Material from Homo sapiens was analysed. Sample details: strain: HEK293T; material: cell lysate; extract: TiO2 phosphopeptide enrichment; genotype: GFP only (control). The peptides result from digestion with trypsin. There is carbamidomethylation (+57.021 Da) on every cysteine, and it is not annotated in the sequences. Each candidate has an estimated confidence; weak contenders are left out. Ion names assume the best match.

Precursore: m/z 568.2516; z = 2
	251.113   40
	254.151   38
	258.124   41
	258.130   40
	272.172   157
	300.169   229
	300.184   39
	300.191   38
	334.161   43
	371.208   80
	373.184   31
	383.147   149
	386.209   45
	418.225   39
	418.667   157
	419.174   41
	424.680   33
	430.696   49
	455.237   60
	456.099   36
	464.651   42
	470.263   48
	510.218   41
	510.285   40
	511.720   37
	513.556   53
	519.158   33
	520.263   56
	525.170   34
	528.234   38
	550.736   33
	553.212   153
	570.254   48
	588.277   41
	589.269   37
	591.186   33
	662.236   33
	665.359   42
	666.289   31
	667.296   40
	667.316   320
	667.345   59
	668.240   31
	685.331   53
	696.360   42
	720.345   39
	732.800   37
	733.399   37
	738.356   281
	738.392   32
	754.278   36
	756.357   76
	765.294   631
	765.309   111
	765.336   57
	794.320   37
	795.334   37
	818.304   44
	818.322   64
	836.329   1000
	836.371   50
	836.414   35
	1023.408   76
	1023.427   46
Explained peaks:
ion	m/z
int WA	258.12
a2	272.17
b2	300.17
y6-98^2	334.16
b3	371.21
y6^2	383.15
y3	386.21
y7^2	418.67
y4-98	455.24
y4	553.21
y5-98	570.25
y6-98	667.32
y5	668.24
y7-98	738.36
y6	765.29
y7-18	818.32
y7	836.33
ID: LWAPDS(ph)PNR - 0.99
Molecular formula: C47H71N14O17P; Mass error: +2.4 ppm; Intensity explained: 63%; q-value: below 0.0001; Species: Homo sapiens; Order not fixed by the main ion series: L1-W2, P7-R9